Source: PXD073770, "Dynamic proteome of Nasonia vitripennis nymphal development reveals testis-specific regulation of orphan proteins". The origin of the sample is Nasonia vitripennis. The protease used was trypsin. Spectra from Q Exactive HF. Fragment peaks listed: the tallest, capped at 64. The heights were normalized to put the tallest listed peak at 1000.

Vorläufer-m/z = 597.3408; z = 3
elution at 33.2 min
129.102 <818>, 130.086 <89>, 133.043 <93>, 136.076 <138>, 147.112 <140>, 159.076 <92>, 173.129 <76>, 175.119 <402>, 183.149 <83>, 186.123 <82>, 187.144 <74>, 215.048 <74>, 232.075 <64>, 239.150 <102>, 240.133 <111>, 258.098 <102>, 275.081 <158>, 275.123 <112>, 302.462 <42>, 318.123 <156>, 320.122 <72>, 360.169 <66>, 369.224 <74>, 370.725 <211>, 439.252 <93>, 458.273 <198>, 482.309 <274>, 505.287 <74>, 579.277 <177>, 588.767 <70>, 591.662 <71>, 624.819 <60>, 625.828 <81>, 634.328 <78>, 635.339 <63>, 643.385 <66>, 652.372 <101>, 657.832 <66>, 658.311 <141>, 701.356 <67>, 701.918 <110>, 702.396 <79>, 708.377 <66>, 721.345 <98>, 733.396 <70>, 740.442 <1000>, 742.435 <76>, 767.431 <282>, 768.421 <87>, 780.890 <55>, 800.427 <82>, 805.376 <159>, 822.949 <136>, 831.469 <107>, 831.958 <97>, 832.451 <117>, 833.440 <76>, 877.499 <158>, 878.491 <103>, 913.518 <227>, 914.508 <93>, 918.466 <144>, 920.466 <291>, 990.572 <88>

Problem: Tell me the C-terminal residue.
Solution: R = arginine.

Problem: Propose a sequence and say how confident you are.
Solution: {"KQMVVDVLHPGKPSVR": "confident"}

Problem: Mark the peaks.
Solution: 175.119: y1; 458.273: y4; 643.385: y6; 740.442: y7; 370.725: y7^2; 877.499: y8; 439.252: y8^2; 990.572: y9; 652.372: y12^2; 701.918: y13^2; 767.431: y14^2; 831.469: y15^2; 701.356: b6; 800.427: b7; 913.518: b8; 822.949: y15-NH3^2; 239.150: b2-H2O; 240.133: b2-NH3; 591.662: parent-NH3^3; 186.123: GK internal